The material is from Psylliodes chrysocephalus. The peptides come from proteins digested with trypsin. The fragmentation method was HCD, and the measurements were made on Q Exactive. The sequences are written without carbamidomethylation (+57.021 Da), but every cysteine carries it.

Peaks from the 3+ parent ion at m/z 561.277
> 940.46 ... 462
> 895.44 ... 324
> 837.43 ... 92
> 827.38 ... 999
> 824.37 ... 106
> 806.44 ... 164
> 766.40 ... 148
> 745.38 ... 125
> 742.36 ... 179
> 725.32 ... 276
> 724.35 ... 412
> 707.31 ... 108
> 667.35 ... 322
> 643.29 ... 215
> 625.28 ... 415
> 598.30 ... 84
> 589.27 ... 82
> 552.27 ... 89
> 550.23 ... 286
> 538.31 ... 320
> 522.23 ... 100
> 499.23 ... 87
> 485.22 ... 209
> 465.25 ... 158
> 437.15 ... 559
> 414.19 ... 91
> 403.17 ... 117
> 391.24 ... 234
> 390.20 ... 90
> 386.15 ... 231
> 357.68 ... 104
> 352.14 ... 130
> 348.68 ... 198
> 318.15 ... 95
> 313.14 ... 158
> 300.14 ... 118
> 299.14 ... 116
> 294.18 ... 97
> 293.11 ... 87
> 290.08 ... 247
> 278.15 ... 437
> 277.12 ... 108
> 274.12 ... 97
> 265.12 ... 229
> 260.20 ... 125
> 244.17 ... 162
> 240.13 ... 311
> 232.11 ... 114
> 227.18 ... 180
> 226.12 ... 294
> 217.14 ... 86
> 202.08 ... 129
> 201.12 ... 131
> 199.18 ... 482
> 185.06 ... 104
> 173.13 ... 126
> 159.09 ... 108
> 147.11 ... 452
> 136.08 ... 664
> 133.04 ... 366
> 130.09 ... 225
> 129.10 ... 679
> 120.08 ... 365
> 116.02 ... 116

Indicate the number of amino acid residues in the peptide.
A total of 13 residues.

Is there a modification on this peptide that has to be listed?
No, none to report.

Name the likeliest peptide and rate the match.
EKPQCVLCEFIMK 0.99

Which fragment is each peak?
120.08 F immonium, 129.10 y1-H2O, 130.09 y1-NH3, 133.04 C(cam) immonium, 147.11 y1, 226.12 PQ internal, 240.13 b2-H2O, 274.12 LC internal, 277.12 EF internal, 278.15 y2, 290.08 CE internal, 313.14 b5-H2O^2+, 386.15 PQC internal, 390.20 EFI internal, 391.24 y3, 403.17 LCE internal, 437.15 CEF internal, 465.25 b4-H2O, 485.22 PQCV internal, 499.23 b8-H2O^2+, 538.31 y4, 550.23 LCEF internal, 598.30 PQCVL internal, 625.28 b5-H2O, 643.29 b5, 667.35 y5, 724.35 b6-H2O, 742.36 b6, 827.38 y6, 837.43 b7-H2O, 940.46 y7

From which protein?
Pulmonary surfactant-associated protein B (PSYICH_LOCUS5570, A0A9P0CT77), residues 649 to 661.

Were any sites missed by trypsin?
None were missed.

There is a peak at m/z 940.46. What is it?
m/z 940.46 is assigned as y7, that is, the last 7 residues (LCEFIMK), charge 1+.